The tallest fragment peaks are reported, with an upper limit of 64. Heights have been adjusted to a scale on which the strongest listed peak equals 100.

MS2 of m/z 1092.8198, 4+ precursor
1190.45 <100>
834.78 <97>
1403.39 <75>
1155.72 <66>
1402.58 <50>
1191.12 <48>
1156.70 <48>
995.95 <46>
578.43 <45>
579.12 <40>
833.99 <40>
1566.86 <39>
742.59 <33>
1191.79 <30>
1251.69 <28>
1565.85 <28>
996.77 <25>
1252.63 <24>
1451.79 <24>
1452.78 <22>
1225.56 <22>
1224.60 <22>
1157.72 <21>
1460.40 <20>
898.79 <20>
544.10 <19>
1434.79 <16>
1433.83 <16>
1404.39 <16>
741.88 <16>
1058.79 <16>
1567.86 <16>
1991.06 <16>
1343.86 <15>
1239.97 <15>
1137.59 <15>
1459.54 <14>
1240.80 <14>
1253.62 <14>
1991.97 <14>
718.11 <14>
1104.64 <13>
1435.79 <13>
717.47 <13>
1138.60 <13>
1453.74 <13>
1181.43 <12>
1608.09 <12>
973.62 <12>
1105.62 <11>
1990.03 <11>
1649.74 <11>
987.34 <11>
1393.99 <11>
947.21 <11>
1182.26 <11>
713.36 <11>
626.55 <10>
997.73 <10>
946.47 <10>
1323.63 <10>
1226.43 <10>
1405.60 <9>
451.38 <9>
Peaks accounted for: 451.38: y1, 578.43: y9 2+, 626.55: b8 2+, 741.88: y12 2+, 833.99: y14 2+, 898.79: y15 2+, 973.62: b6-H2O, 1058.79: y8, 1104.64: b7, 1105.62: b7 13C, 1137.59: y9-H2O, 1138.60: y9-H2O 13C, 1155.72: y9, 1156.70: y9 13C, 1190.45: y20 2+, 1239.97: y21 2+, 1251.69: b8, 1252.63: b8 13C, 1402.58: y24 2+, 1433.83: b10-H2O, 1434.79: b23-H2O 2+ or b10-NH3, 1451.79: b10, 1452.78: b10 13C, 1459.54: y25 2+, 1565.85: b11, 1990.03: b15, 1991.06: b15 13C
Candidates, best first:
1. (tmtpro)-EIDLESIFSLNPDLVPDEEIEPSPETPPPPASSAK(tmtpro): 90%
Modified residues: a TMTpro tag on the N-terminus and a TMTpro tag on K35
Calculated monoisotopic mass: 4367.2445 Da
Precursor mass error: +1.3 ppm
Bond coverage: 12 of 34
Residues whose order the peaks leave open: E1-I7, S9-L10, P12-L14, P16-I20, P22-S23, P24-T26, P28-A34

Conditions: The biological material was derived from Homo sapiens. HEK293T cells were subjected to Torin1 treatment or withdrawal of single amino acids, and newly synthesized proteins were labelled with azidohomoalanine, enriched on streptavidin and quantified by TMTpro 16plex. The peptides result from digestion with trypsin. MS2 spectra: CID, acquired on Orbitrap Fusion Lumos. Fragment m/z values are accurate only to about 0.5.